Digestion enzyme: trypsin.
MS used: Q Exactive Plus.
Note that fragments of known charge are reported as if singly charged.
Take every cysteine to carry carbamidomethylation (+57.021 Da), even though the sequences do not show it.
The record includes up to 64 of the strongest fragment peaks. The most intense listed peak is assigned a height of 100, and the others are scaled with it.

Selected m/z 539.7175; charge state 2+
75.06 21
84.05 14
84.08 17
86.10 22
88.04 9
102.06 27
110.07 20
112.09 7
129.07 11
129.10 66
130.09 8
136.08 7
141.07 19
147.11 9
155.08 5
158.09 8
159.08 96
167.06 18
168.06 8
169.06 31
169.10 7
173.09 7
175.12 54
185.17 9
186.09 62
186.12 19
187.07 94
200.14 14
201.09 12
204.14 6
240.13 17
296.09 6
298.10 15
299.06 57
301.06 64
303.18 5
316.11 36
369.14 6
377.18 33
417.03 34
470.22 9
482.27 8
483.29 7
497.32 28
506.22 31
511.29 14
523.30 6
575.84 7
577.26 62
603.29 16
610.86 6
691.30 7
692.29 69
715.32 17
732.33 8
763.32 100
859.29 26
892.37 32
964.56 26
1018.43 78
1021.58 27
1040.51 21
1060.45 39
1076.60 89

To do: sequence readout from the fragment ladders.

Charge 2+ and m/z 539.7175 put the neutral mass of the precursor at 1077.420 Da.

y-ion series, C-terminus onward, starting at 19.018 (water plus a proton):
y1 175.12: +156.10 = R
y3 377.18: +202.06 = a gap consistent with A + M, or D + S
y4 506.22: +129.04 = E
y5 577.26: +71.04 = A
y6 692.29: +115.03 = tentatively D
y7 763.32: +71.03 = A
y8 892.37: +129.05 = E
MH+ - last y ion: 186.06 = a gap consistent with A + D, or E + G

b series (read from the N-terminus; start 1.007, a proton):
b 187.07: +186.06 = a gap consistent with W, or A + D, or E + G
b 316.11: +129.04 = E

Putting the steps together: {186.06}EA{115.03}AE{202.06}R. This is not a full sequence.

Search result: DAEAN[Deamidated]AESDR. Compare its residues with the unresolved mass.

The gap of 186.06 is DA, calculated 186.064.
The gap of 115.03 is N[Deamidated], calculated 115.027.
The gap of 202.06 is SD, calculated 202.059.
The whole peptide comes to 1077.421 Da, against 1077.420 measured.

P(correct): 99%
Fragment assignments: 84.05 -> immonium E-H2O, 88.04 -> a1, 102.06 -> immonium E, 112.09 -> immonium R-NH3, 158.09 -> y1-NH3, 159.08 -> a2, 169.06 -> b2-H2O, 175.12 -> y1, 187.07 -> b2, 298.10 -> b3-H2O, 316.11 -> b3, 369.14 -> b4-H2O, 377.18 -> y3, 506.22 -> y4, 577.26 -> y5, 692.29 -> y6, 763.32 -> y7, 892.37 -> y8